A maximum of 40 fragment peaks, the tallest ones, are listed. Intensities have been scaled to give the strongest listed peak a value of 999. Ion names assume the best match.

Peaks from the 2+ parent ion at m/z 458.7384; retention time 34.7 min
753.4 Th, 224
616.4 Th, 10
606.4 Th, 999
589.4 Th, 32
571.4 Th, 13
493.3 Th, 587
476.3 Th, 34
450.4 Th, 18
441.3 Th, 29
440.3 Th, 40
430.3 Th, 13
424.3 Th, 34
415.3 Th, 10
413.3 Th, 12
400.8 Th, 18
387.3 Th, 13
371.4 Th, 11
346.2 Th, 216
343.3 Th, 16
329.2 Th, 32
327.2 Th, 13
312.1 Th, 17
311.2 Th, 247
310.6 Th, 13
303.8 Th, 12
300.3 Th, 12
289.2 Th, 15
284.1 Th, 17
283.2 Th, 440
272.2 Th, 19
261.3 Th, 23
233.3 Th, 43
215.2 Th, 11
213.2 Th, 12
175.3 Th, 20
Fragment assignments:
- y4, 346.2
- y5 +F, 493.3
- y6 +L, 606.4
- y7 +F, 753.4
- b2 +YF, 311.2
- b3 +L, 424.3
- y4-NH3, 329.2
- y5-NH3, 476.3
- y6-NH3, 589.4
- a2, 283.2
Sequences that fit:
1) YFLFGGGR [very high]
Formula: C45H61N11O10; Calculated mass: 915.4603 Da; Precursor error: +2.1 ppm; Intensity explained: 87%; Bonds covered: 4 of 7; Order not shown by the fragments: G5-R8

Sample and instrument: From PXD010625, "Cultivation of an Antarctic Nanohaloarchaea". Recorded for this sample: run type: fraction series; organism: Candidatus Nanohaloarchaeum antarcticus with Halorubrum lacusprofundi (enrichment co-culture); material: cells (whole cell protein extract); extract: SDS-PAGE gel slice, in-gel trypsin digest; fraction: gel slice 52-95 kDa. Proteins were proteolysed with trypsin. The instrument was Orbitrap Fusion Lumos. MS2 resolution: low (0.5 m/z tolerance).